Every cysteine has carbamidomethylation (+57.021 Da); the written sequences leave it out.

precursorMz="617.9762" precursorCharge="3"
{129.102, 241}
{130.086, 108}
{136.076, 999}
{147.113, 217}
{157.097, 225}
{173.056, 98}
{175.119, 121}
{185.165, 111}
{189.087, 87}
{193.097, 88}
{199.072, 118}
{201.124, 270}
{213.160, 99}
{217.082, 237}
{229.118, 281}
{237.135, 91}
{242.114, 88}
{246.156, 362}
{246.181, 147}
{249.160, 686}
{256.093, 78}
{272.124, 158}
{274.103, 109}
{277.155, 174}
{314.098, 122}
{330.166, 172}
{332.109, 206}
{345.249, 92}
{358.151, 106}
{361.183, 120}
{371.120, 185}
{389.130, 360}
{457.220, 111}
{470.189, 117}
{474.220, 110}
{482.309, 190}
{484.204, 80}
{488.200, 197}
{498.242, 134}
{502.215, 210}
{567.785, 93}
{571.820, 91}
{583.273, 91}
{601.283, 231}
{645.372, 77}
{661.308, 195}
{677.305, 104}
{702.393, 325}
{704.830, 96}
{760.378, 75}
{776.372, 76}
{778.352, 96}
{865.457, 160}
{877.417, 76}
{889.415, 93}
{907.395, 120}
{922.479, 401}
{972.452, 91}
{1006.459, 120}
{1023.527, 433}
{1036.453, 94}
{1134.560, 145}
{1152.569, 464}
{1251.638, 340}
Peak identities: 147.11 -> y1 +K, 246.18 -> y2 +V, 345.25 -> y3 +V, 482.31 -> y4 +H, 645.37 -> y5 +Y, 702.39 -> y6 +G, 865.46 -> y7 +Y, 922.48 -> y8 +G, 1023.53 -> y9 +T, 1152.57 -> y10 +E, 1251.64 -> y11 +V, 157.10 -> b2 +VG, 272.12 -> b3 +D, 488.20 -> b5 +TD, 601.28 -> b6 +I, 130.09 -> y1-NH3, 1134.56 -> y10-H2O, 567.79 -> y10-H2O^2+, 470.19 -> b5-H2O, 583.27 -> b6-H2O, 129.10 -> a2, 173.06 -> int GD, 185.17 -> int IV-CO, 189.09 -> int DT-CO, 199.07 -> int DT-H2O, 201.12 -> int DI-CO, 213.16 -> int IV, 217.08 -> int DT, 229.12 -> int DI, 237.14 -> int HV, 256.09 -> int GDT-H2O, 274.10 -> int GDT, 314.10 -> int DTD-H2O, 330.17 -> int TDI, 332.11 -> int DTD, 358.15 -> int GYH, 389.13 -> int GDTD, 457.22 -> int GYHV, 136.08 -> imm. Y
Ranking:
1. VGDTDIVETGYGYHVVK (0.99)
Modified residues: none
Monoisotopic mass: 1850.9050 Da
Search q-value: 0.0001
From protein: PpiC-type peptidyl-prolyl cis-trans isomerase (Cthe_2633, A3DIQ3)
Taxon: Acetivibrio thermocellus
Precursor neutral mass: 1850.907 Da
Residues whose order the peaks leave open: V1-G2, T4-D5

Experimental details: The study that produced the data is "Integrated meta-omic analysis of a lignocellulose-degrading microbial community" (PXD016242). The sample: organism: SEM1b microbial consortium (Ruminiclostridium thermocellum, Coprothermobacter proteolyticus, Methanothermobacter thermautotrophicus and others); material: cells from culture; medium: spruce cellulose medium; time: 23 h. Digestion was done with trypsin. Data were collected with HCD fragmentation on Q Exactive.